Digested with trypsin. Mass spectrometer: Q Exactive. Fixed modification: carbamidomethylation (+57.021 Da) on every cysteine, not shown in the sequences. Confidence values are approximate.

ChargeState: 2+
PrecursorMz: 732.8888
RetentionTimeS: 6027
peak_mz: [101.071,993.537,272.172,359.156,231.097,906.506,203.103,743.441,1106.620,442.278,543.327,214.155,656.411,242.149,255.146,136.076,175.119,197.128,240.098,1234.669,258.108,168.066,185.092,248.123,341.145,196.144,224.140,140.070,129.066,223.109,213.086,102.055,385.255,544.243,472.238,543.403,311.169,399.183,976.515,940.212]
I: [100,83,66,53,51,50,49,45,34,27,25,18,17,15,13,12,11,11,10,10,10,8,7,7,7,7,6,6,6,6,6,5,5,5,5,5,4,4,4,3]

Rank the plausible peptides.
TEQLSYSLTGIPR
Est. probability: 99%
Other contenders: n/a

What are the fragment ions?
imm Q = 101.071; imm E = 102.055; imm Y = 136.076; y1 = 175.119; a2 = 203.103; b2-H2O = 213.086; internal QL-CO = 214.155; b2 = 231.097; internal EQ-H2O = 240.098; internal QL = 242.149; y2-NH3 = 255.146; internal EQ = 258.108; y2 = 272.172; b3-H2O = 341.145; b3 = 359.156; y3 = 385.255; y4 = 442.278; b4 = 472.238; y5 = 543.327; y6 = 656.411; y7 = 743.441; y8 = 906.506; y9-NH3 = 976.515; y9 = 993.537; y10 = 1106.620; y11 = 1234.669